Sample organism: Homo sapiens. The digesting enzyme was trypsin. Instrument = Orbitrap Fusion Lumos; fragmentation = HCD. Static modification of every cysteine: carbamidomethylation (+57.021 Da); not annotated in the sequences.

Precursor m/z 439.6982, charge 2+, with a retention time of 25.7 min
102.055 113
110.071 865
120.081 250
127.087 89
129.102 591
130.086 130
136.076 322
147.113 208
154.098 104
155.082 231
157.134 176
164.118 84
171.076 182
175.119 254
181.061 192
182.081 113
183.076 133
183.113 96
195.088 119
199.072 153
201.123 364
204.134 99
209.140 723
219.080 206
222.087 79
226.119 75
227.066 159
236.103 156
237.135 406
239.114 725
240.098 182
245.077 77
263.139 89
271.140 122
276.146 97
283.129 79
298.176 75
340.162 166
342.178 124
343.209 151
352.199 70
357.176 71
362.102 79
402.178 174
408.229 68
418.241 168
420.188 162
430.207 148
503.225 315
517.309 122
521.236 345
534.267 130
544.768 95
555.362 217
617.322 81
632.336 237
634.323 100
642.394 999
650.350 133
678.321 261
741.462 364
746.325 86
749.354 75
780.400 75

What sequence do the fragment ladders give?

The precursor ion at m/z 439.6982 carries charge 2+, so its neutral mass is 877.382 Da.

Starting from water plus a proton (19.018), the y series reads from the C-terminus:
y1 182.081: +163.063 = Y
y2 283.129: +101.048 = T
y3 420.188: +137.059 = H
y4 521.236: +101.048 = T
y5 634.323: +113.087 = L/I
y6 749.354: +115.031 = D
Gap between the last y ion and the whole peptide (MH+): 129.04 = E

The peptide EDITHTY is the match, with a theoretical mass of 877.382 Da. Telling L from I takes more than these masses.

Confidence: 99%
Fragment annotation: a1+ (102.055), H immonium (110.071), Y immonium (136.076), y1+ (182.081), b2-H2O+ (227.066), b2+ (245.077), y2+ (283.129), int(THT) (340.162), int(ITH) (352.199), y3-H2O+ (402.178), y3+ (420.188), y4-H2O+ (503.225), y4+ (521.236), y5+ (634.323), y6+ (749.354)